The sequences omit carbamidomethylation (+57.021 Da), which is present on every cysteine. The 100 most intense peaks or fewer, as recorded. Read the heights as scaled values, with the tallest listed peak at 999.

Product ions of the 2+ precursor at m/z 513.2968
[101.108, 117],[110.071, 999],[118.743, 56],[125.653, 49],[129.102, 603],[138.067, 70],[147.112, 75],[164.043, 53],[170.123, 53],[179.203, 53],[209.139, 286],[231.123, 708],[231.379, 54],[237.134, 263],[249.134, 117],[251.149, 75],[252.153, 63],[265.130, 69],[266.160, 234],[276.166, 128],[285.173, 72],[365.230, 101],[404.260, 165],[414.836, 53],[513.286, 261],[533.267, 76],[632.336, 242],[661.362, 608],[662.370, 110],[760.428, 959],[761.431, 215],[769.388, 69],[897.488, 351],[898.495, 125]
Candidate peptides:
- KHVQETRK, 0.99
Mods: none
Formula: C43H76N16O13
Precursor mass error: +1.2 ppm
Measured neutral mass: 1024.579 Da
Fragment annotation:
- 101.108: a1
- 110.071: Imm-H
- 129.102: y1-H2O
- 147.112: y1
- 209.139: internal HV-CO
- 237.134: internal HV
- 249.134: b2-NH3
- 266.160: b2
- 365.230: b3
- 404.260: y3
- 661.362: y5
- 662.370: y5 isotope
- 760.428: y6
- 761.431: y6 isotope
- 897.488: y7
- 898.495: y7 isotope

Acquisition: The sample was prepared from Homo sapiens. Experimental condition: material: cultured cells incubated with human plasma; treatment: human plasma and biotin (TurboID proximity labeling); extract: streptavidin pull-down of biotinylated proteins. Cleaved with trypsin. Mass spectrometer: Q Exactive. Fragmentation method: HCD.